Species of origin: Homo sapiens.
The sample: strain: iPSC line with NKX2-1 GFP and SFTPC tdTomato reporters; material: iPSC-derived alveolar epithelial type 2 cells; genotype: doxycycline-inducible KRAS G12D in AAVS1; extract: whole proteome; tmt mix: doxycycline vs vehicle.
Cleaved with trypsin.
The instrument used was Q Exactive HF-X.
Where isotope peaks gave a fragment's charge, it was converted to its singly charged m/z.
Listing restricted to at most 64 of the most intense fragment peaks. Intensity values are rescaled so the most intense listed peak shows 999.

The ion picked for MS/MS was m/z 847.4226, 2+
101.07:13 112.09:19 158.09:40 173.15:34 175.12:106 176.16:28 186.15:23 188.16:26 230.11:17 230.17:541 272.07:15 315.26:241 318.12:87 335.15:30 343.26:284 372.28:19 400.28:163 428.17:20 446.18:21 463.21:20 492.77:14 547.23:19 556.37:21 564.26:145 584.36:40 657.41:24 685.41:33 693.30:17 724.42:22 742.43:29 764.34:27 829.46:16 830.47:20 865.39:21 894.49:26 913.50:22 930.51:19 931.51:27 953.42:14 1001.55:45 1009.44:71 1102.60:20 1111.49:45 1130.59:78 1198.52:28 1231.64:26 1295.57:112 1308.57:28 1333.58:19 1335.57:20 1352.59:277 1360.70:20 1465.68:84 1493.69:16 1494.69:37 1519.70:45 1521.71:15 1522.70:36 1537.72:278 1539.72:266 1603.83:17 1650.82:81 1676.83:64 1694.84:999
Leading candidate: (tmt)-LGPSTGSTAETQC(cam)R
Probability: 0.99
Other contenders: n/a
Monoisotopic mass: 1692.8304 Da
Error: +0.2 ppm
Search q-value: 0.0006
Protein: Zinc finger CCCH domain-containing protein 13 (ZC3H13, Q5T200)
Observed mass: 1692.831 Da
Order taken from the database: P3-S4
Peaks accounted for: y1 +R at 175.12 | y2 +C(cam) at 335.15 | y3 +Q at 463.21 | y4 +T at 564.26 | y5 +E at 693.30 | y6 +A at 764.34 | y7 +T at 865.39 | y9 +GS at 1009.44 | b1 +(tmt)-L at 343.26 | b2 +G at 400.28 | b4 +PS at 584.36 | b5 +T at 685.41 | b6 +G at 742.43 | b7 +S at 829.46 | b8 +T at 930.51 | b9 +A at 1001.55 | b10 +E at 1130.59 | b11 +T at 1231.64 | y1-NH3 at 158.09 | y2-NH3 at 318.12 | y3-NH3 at 446.18 | y4-NH3 at 547.23 | y13-H2O at 1333.58 | b6-H2O at 724.42 | a1 at 315.26 | a2 at 372.28 | a4 at 556.37 | a5 at 657.41 | a10 at 1102.60 | immonium Q at 101.07 | immonium R-NH3 at 112.09 | tag ion at 230.17